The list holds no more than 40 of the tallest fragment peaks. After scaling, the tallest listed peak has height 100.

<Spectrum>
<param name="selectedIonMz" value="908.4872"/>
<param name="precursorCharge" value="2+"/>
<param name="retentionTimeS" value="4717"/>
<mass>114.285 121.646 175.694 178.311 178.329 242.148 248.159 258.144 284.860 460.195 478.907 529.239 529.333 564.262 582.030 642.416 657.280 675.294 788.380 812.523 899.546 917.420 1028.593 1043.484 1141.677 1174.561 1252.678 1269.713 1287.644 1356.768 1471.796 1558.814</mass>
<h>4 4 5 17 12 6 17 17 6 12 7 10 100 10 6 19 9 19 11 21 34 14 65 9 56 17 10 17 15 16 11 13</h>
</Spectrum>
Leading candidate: SGLSDSQIESGLLPALTK
Confidence: 0.99
Elemental formula: C78H134N20O29; Monoisotopic mass: 1814.9626 Da; Precursor mass error: -1.5 ppm; Cleavages seen: 10 of 17; Measured neutral mass: 1814.960 Da
Matched peaks:
* 242.15 = int(QI)
* 248.16 = y2
* 258.14 = b3
* 460.20 = b5
* 529.33 = y5
* 642.42 = y6
* 657.28 = b7-H2O
* 675.29 = b7
* 788.38 = b8
* 812.52 = y8
* 899.55 = y9
* 917.42 = b9
* 1028.59 = y10
* 1141.68 = y11
* 1174.56 = b12
* 1287.64 = b13
* 1356.77 = y13
* 1471.80 = y14
* 1558.81 = y15

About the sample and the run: Organisms in this study: Yarrowia lipolytica and Rhodotorula toruloides. Experimental condition: strain: IFO0880; material: cells; method: label-free data-dependent acquisition, Orbitrap Fusion Lumos. Protein digestion was performed with trypsin. The fragments were produced by HCD.